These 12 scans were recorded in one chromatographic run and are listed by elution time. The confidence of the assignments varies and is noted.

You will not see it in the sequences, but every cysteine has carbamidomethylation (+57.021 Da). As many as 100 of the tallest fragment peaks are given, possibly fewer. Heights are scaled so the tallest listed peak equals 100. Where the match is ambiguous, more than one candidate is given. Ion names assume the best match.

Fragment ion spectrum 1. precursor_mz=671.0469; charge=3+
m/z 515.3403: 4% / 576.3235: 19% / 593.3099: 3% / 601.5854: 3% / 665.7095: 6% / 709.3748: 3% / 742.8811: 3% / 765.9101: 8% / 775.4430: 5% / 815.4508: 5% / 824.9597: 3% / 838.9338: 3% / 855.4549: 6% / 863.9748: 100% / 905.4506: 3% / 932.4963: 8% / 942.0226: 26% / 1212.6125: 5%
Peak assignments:
515.3403 y4+
576.3235 b11-NH3++
709.3748 y12++
765.9101 y13++
815.4508 y14++
855.4549 y15-NH3++
863.9748 y15++
942.0226 y17++
Interpretation: KGVPVLNKSNMRGDQLVR (confidence 90%)

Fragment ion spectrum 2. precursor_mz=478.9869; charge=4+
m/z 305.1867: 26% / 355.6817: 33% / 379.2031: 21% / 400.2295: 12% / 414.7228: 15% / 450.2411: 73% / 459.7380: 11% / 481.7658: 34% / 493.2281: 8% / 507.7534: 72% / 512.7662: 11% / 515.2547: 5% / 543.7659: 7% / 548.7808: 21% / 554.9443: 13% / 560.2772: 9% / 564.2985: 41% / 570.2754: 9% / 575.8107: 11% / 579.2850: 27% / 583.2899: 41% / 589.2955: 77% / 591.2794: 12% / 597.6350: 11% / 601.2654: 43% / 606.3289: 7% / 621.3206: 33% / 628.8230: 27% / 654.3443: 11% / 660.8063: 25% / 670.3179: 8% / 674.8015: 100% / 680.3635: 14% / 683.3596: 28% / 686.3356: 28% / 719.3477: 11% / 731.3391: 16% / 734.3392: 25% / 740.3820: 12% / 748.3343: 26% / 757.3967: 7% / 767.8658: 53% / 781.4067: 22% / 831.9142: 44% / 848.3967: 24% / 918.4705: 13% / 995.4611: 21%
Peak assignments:
305.1867 y3+
459.7380 y8++
515.2547 y9-H2O++
560.2772 y14+++
579.2850 y10-H2O++
589.2955 y15+++
674.8015 b11++
680.3635 y6+
748.3343 b12++
781.4067 y7+
848.3967 b7-H2O+
918.4705 y8+
995.4611 b8+
Interpretation: FSRSPYQEHTDFLASK (confidence 95%)

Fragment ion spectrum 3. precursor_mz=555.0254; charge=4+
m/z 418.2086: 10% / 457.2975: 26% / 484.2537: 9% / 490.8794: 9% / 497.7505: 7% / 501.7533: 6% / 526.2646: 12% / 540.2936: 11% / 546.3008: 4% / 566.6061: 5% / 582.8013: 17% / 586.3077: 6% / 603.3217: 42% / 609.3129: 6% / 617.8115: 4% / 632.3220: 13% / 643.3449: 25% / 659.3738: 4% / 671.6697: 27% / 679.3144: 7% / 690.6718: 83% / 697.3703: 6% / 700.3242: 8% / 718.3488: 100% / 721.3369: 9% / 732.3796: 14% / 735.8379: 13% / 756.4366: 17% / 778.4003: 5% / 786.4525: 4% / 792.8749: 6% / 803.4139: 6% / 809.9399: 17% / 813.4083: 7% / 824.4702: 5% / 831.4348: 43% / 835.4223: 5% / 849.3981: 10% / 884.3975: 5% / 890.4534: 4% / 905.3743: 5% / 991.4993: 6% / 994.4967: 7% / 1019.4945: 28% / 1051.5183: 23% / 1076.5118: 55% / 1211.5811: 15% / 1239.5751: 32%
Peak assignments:
418.2086 y3+
497.7505 y8++
526.2646 y9++
546.3008 y4+
603.3217 y5+
671.6697 y18+++
690.6718 y19+++
718.3488 y6+
831.4348 y7+
849.3981 y15-NH3++
994.4967 y8+
1051.5183 y9+
Interpretation: FGGQIRGFSSEGYIDGKNER (confidence 99%)

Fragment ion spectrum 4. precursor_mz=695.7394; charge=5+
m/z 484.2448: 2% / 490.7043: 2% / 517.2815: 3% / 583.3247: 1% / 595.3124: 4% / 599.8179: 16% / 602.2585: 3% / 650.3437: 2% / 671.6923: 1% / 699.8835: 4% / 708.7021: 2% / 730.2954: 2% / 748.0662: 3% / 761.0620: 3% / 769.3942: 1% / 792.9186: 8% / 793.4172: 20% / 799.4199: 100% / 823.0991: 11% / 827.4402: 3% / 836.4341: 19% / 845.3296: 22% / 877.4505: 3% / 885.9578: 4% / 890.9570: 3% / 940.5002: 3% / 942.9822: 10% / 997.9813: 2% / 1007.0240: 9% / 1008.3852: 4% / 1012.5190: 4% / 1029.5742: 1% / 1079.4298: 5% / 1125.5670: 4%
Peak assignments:
650.3437 y11++
671.6923 y18+++
699.8835 y12++
730.2954 b7+
748.0662 y20+++
792.9186 y14++
799.4199 y22+++
823.0991 y23+++
836.4341 y15++
845.3296 b8+
877.4505 y24+++
885.9578 y16++
942.9822 y17++
1007.0240 y18++
1008.3852 b9+
1079.4298 b10+
Interpretation: DQKGGDEDYAPGTQKNVSGEVIRWNNVSGPEK (confidence 90%)

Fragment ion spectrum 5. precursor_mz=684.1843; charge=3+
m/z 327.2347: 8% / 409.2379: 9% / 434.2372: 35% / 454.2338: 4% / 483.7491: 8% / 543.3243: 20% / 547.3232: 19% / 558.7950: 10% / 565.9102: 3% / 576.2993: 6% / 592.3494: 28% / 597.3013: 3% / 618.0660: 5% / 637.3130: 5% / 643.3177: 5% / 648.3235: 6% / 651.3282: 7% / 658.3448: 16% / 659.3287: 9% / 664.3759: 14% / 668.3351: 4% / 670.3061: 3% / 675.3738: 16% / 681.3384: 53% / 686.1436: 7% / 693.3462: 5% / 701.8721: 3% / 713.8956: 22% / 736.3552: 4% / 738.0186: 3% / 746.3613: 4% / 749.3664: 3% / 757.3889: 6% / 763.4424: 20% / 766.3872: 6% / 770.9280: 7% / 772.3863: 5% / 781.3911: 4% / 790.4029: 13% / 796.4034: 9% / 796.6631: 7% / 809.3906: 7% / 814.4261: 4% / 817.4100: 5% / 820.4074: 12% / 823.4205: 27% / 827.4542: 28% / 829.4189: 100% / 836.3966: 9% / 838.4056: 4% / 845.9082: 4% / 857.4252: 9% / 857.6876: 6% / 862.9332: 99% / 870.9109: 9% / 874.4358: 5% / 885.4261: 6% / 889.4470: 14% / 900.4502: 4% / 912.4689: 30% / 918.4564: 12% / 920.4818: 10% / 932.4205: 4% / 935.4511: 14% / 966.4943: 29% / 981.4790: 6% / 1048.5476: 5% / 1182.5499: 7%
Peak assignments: none made
Interpretation: none found

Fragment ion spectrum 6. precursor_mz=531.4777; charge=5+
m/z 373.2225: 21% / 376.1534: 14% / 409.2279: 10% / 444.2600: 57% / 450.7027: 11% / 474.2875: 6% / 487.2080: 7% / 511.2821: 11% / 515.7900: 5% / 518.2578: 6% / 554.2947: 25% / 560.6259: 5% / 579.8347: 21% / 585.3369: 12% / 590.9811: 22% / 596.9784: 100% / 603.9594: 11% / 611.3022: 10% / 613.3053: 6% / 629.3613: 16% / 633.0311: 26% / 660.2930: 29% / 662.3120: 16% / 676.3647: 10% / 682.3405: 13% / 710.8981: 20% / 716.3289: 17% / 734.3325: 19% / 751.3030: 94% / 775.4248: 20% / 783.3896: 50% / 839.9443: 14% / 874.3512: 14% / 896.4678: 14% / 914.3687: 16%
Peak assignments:
515.7900 y8++
518.2578 b4+
579.8347 y9++
629.3613 y10++
710.8981 y11++
716.3289 b6-H2O+
734.3325 b6+
775.4248 y12++
839.9443 y13++
Interpretation: QLEFTDIQEEYVKDEQKNLKR (confidence 90%)

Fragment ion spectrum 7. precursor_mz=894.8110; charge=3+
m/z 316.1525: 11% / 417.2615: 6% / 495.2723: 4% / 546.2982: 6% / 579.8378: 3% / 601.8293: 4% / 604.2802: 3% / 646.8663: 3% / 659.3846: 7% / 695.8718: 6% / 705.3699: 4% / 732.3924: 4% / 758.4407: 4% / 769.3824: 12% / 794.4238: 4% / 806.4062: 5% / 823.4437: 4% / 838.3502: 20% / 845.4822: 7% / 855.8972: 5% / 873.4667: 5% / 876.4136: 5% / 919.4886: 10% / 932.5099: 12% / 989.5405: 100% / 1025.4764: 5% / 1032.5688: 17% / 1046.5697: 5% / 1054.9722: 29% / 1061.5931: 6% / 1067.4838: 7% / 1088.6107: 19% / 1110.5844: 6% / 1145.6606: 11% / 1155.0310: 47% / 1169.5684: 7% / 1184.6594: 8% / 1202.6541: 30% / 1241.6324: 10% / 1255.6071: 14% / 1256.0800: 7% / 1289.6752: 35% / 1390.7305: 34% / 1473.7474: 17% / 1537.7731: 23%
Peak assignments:
316.1525 b3+
417.2615 y4+
495.2723 y10++
546.2982 y5+
601.8293 y12++
659.3846 y6+
695.8718 y14++
705.3699 b6+
758.4407 y7+
769.3824 y15++
806.4062 b7+
845.4822 y8+
873.4667 y17-H2O++
919.4886 b8+
932.5099 y9+
989.5405 y10+
1032.5688 b9+
1046.5697 y20++
1088.6107 y11+
1110.5844 y21++
1145.6606 b10+
1184.6594 y12-H2O+
1202.6541 y12+
1241.6324 y23++
1289.6752 y13+
1390.7305 y14+
1537.7731 y15+
Interpretation: TVDFKNTLLIM[+15.9949]TSNVGSSVIEKGGR (confidence 99%)

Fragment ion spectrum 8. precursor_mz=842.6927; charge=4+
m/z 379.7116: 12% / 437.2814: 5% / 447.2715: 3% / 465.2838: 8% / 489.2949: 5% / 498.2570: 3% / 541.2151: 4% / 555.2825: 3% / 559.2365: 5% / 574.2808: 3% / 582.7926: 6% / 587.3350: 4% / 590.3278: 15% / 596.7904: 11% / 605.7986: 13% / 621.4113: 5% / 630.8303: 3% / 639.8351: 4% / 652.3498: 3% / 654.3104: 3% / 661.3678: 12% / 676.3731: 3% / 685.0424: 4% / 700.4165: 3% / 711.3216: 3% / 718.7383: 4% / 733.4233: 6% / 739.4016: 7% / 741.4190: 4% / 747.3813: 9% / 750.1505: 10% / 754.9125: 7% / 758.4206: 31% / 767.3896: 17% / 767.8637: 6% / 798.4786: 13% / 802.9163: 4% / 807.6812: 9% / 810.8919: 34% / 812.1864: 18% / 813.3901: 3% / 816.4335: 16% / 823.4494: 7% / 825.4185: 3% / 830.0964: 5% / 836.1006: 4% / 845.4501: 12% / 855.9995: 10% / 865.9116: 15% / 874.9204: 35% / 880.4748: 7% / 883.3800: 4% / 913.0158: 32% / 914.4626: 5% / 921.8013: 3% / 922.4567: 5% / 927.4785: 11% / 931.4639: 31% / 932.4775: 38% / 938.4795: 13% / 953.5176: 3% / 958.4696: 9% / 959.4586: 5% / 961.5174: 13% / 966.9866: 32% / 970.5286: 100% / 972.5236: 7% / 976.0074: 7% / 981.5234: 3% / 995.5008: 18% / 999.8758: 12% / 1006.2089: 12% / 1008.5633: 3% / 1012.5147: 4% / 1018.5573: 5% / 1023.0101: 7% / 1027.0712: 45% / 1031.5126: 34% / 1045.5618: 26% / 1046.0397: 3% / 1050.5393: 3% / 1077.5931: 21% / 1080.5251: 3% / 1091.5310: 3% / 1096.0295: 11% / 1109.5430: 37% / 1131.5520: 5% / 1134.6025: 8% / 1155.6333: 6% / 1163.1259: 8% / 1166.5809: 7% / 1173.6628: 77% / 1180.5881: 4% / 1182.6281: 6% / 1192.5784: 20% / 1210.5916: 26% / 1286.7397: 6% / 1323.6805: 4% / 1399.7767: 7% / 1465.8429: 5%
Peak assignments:
379.7116 y7++
447.2715 b4-H2O+
465.2838 b4+
590.3278 y5+
596.7904 b11-NH3++
661.3678 y6+
676.3731 b6+
758.4206 y7+
767.3896 b14-H2O++
767.8637 b14-NH3++
823.4494 b7+
845.4501 y8+
914.4626 y9-H2O+
932.4775 y9+
1045.5618 y10+
1091.5310 b10-NH3+
1192.5784 b11-NH3+
Interpretation: IITHPNFNGNTLDNDIM[+15.9949]LIK[+42.0106]LSSPATLNSR (confidence 85%)

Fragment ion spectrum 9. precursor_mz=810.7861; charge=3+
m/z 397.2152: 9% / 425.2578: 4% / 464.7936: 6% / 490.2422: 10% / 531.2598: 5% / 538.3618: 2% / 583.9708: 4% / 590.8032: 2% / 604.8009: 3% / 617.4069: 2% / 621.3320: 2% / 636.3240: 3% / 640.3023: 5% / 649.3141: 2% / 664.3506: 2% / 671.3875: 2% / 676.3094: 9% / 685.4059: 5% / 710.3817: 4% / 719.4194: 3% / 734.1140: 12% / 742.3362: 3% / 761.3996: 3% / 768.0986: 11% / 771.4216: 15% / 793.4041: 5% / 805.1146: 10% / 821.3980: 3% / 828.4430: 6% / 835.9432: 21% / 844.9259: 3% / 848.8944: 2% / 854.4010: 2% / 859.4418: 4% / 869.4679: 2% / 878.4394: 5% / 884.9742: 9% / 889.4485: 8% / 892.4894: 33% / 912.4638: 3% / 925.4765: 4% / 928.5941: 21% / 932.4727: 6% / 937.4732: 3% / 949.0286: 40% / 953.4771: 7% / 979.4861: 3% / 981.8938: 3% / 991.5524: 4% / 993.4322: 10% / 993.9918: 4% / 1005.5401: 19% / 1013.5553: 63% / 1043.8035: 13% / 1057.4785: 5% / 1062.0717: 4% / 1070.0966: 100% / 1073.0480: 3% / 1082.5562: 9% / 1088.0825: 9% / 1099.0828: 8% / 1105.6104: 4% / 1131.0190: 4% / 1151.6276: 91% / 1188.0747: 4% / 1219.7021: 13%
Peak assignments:
671.3875 y11++
771.4216 y13++
805.1146 p-NH3+++
835.9432 y14++
892.4894 y15++
949.0286 y16++
1013.5553 y17++
1070.0966 y18++
1151.6276 y19++
Interpretation: KYIELLEAEIEELNRQVGRK (confidence 90%)
Probably co-isolated: FRADGEQKEFAKQELQLGSFPTILLFPK [z=4] - b4+ 490.2422, y5+ 617.4069, b6+ 676.3094, y8+ 928.5941

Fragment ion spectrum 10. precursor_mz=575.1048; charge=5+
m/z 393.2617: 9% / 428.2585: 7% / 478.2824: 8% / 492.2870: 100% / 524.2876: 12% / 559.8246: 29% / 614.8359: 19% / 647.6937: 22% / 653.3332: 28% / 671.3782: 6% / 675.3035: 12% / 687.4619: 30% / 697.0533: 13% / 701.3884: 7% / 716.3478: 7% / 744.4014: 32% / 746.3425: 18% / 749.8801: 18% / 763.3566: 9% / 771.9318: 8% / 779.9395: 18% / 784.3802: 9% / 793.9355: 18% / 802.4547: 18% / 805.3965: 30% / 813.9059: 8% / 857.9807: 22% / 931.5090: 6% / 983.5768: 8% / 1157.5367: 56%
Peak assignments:
492.2870 b8++
524.2876 y4+
614.8359 b10-NH3++
647.6937 b16+++
653.3332 y5+
744.4014 b12++
749.8801 y12++
784.3802 y6+
793.9355 b13++
805.3965 y13-NH3++
813.9059 y13++
857.9807 b14++
983.5768 b8+
1157.5367 y9+
Interpretation: SRRDILLEYVQNVKPEFMEMFVK (confidence 90%)

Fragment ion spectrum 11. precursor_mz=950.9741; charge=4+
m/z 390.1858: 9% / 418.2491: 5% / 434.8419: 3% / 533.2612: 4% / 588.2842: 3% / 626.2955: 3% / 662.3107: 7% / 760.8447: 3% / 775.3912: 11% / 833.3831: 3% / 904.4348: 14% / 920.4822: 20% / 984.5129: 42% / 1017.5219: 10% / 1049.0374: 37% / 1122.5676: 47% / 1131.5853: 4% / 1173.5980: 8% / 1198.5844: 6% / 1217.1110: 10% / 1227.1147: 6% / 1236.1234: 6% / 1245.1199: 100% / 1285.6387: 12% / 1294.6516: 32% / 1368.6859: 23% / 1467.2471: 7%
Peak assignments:
588.2842 b5+
626.2955 int PFSFF
662.3107 y6+
775.3912 y7+
904.4348 y8+
920.4822 y16++
984.5129 y18++
1017.5219 y9+
1049.0374 y19++
1122.5676 y20++
1236.1234 y23-H2O++
1245.1199 y23++
1285.6387 y24-H2O++
1294.6516 y24++
Interpretation: NQFPTPFSFFVGSTFEGAPREQQALLELEDTAAR (confidence 90%)

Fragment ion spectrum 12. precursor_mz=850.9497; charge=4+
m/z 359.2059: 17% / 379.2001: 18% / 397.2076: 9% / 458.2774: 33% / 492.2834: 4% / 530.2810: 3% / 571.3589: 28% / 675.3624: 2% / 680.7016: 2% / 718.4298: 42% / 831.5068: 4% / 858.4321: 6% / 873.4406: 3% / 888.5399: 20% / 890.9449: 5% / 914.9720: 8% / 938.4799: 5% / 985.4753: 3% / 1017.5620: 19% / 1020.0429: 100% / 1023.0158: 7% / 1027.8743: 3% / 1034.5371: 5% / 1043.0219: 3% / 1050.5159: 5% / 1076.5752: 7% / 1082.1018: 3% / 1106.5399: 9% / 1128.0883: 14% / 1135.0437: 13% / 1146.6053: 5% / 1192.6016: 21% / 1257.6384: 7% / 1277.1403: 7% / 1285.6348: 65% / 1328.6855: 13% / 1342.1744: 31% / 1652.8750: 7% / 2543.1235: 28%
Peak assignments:
359.2059 y3+
397.2076 int GPLE
458.2774 y4+
530.2810 b5+
571.3589 y5+
718.4298 y6+
831.5068 y7+
888.5399 y8+
1017.5620 y9+
1023.0158 b19++
1106.5399 b11-H2O+
1128.0883 b21++
1146.6053 y10+
1192.6016 b22++
1277.1403 b24-NH3++
1285.6348 b24++
1342.1744 b25++
Interpretation: STILDMAGTFSDKRLFFGGPLEEGLFLVSPR (confidence 90%)

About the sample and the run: Material from Arabidopsis thaliana was analysed. Conditions of this sample: material: rosette leaf, StrepTactin affinity eluate. The peptides come from proteins digested with trypsin. Source instrument: Q Exactive.